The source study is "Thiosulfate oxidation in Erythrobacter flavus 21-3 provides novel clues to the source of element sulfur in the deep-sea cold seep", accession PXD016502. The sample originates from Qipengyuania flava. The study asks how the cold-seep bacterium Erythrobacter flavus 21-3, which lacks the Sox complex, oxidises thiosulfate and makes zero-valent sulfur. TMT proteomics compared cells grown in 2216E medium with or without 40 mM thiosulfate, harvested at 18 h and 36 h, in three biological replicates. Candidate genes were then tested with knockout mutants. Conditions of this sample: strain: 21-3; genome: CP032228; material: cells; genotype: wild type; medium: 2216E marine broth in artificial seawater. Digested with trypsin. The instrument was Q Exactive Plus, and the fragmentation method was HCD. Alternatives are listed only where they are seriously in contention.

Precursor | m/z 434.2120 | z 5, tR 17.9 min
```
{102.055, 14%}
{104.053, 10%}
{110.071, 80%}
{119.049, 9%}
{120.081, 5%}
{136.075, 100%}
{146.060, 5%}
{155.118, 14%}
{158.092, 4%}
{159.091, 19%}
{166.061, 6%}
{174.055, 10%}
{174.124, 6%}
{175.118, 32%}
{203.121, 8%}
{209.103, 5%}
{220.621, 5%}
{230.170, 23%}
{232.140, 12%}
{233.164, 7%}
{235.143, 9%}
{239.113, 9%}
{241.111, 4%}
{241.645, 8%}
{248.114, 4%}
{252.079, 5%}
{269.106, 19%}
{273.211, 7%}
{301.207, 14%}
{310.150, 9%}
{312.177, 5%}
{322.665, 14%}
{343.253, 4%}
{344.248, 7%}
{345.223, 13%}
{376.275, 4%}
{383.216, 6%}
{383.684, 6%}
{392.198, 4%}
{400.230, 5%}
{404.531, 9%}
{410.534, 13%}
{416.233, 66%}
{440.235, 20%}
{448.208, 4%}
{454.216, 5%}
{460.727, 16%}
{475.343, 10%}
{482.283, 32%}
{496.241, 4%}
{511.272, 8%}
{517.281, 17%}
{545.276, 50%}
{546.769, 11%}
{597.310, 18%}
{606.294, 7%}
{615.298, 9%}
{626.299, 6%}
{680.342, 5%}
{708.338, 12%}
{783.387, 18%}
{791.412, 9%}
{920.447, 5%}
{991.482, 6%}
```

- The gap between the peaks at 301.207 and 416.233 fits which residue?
  They sit 115.026 apart, and that matches aspartate (D) (residue mass 115.027).

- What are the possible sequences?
  [+229.1629]-ADEYVMHTAHWDHLGR
How sure: 99%

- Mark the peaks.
  102.055: imm E | 104.053: imm M | 110.071: imm H | 136.075: imm Y | 158.092: y(1)-NH3 | 159.091: imm W | 175.118: y(1) | 209.103: internal AH | 230.170: whole tag | 232.140: y(2) | 239.113: internal HT | 241.111: internal MH-CO | 241.645: y(4)²⁺ | 269.106: internal MH | 273.211: a(1) | 301.207: b(1) | 310.150: internal HTA | 345.223: y(3) | 383.684: y(6)-NH3²⁺ | 392.198: y(6)²⁺ | 410.534: y(10)³⁺ | 416.233: b(2) | 454.216: y(11)³⁺ | 460.727: y(7)²⁺ | 482.283: y(4) | 496.241: y(8)²⁺ | 517.281: a(3) | 545.276: b(3) | 546.769: y(9)²⁺ | 597.310: y(5) | 606.294: y(10)-H2O²⁺ | 615.298: y(10)²⁺ | 680.342: a(4) | 708.338: b(4) | 783.387: y(6) | 920.447: y(7) | 991.482: y(8)

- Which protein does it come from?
  Peptidase M28 domain-containing protein (EKJ_04870, A0A3T1CF89), residues 319 to 334 (not unique: other genes encoding it, 1).

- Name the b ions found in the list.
  b1, b2, b3 and b4.